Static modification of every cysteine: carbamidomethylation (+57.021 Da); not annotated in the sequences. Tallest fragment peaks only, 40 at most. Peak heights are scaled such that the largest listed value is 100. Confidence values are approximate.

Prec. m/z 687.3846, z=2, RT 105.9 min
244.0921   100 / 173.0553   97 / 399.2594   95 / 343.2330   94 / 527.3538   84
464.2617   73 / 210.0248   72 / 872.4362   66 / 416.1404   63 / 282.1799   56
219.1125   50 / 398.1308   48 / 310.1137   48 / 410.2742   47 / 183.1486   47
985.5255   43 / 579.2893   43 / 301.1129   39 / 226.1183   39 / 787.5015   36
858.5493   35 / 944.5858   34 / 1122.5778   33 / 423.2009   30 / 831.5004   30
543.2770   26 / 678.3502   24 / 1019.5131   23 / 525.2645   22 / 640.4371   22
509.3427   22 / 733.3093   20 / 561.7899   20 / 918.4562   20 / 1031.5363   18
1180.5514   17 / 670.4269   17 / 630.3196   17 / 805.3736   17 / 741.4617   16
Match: DADKIFDLLPVK
ID confidence: moderate
Peak assignments: 343.2330 (y3) | 944.5858 (y8) | 831.5004 (y7) | 543.2770 (b5) | 525.2645 (b5-H2O) | 918.4562 (b8) | 1031.5363 (b9) | 805.3736 (b7)

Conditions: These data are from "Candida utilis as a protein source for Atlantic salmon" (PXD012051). organism=Salmo salar. Recorded for this sample: material: blood plasma. Digestion of the proteins employed trypsin. Instrument used: Q Exactive.